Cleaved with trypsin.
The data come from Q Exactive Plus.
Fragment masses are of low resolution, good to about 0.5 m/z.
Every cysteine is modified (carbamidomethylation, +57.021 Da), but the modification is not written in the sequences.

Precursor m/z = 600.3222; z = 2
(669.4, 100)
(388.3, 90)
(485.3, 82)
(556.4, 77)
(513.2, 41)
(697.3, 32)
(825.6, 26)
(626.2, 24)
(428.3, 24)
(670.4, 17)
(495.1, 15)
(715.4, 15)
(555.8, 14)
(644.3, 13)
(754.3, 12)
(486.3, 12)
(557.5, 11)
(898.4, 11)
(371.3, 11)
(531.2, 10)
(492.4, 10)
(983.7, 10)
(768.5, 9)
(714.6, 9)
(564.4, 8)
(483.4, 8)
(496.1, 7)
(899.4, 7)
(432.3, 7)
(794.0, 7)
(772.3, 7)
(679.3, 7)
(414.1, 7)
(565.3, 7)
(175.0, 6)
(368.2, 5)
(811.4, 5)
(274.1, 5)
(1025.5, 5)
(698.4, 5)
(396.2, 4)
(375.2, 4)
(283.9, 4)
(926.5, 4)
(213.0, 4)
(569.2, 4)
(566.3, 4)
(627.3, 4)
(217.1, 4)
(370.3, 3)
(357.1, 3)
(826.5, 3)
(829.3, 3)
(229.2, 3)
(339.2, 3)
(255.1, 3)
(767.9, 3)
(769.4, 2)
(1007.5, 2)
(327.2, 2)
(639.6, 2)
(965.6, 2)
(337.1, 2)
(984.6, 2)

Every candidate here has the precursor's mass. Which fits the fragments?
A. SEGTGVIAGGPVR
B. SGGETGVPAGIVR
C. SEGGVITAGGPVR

SEGTGVIAGGPVR, listed as A.

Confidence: 99%
Peak annotations: y1 (175.0), y3 (371.3), y4 (428.3), y5 (485.3), y6 (556.4), y7 (669.4), y8 (768.5), y9 (825.6), y11 (983.7), y11(2+) (492.4), b2 (217.1), b4 (375.2), b5 (432.3), b6 (531.2), b7 (644.3), b8 (715.4), b9 (772.3), b10 (829.3), b12 (1025.5), y11-H2O (965.6), b4-H2O (357.1), b5-H2O (414.1), b6-H2O (513.2), b8-H2O (697.3), b9-H2O (754.3), b10-H2O (811.4), b12-H2O (1007.5), a11 (898.4), y5 iso1 (486.3), y6 iso1 (557.5), y7 iso1 (670.4), b8-H2O iso1 (698.4), y8 iso1 (769.4), y9 iso1 (826.5), y11 iso1 (984.6)